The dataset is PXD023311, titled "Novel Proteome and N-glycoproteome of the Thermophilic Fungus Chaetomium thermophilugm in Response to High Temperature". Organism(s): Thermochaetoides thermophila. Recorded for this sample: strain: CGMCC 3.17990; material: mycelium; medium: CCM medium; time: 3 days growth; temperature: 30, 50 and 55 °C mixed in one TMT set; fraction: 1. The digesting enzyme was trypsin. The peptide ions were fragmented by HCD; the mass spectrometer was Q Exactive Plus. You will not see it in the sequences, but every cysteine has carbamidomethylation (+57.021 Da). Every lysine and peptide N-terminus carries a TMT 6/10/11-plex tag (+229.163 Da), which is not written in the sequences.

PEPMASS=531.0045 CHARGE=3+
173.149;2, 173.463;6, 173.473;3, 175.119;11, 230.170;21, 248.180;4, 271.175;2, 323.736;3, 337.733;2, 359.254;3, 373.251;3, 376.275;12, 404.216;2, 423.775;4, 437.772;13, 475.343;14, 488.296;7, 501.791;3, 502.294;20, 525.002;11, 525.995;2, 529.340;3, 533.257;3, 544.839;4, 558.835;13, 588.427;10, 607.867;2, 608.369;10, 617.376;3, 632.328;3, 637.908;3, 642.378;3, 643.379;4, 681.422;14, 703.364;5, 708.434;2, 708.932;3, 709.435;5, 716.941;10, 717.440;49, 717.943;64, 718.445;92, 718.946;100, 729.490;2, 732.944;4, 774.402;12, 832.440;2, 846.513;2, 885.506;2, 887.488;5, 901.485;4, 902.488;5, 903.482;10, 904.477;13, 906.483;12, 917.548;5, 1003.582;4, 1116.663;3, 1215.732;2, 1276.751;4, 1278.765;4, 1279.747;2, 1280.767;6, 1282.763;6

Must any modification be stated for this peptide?
No modifications to list.

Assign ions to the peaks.
230.17 (whole tag), 337.73 (b2 2+), 373.25 (b3 2+), 376.28 (y1), 437.77 (b4 2+), 475.34 (y2), 502.29 (b5 2+), 525.00 (parent-H2O 3+), 558.84 (b6 2+), 588.43 (y3), 608.37 (b7 2+), 637.91 (y7 2+), 846.51 (y5), 917.55 (y6), 1003.58 (b5), 1116.66 (b6), 1215.73 (b7)

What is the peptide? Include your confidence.
SKAEEIVK
P(correct): 99%

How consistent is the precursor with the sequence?
A theoretical m/z of 531.0060 puts the error at -2.8 ppm.

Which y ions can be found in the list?
y1, y2, y3, y5, y6 and y7.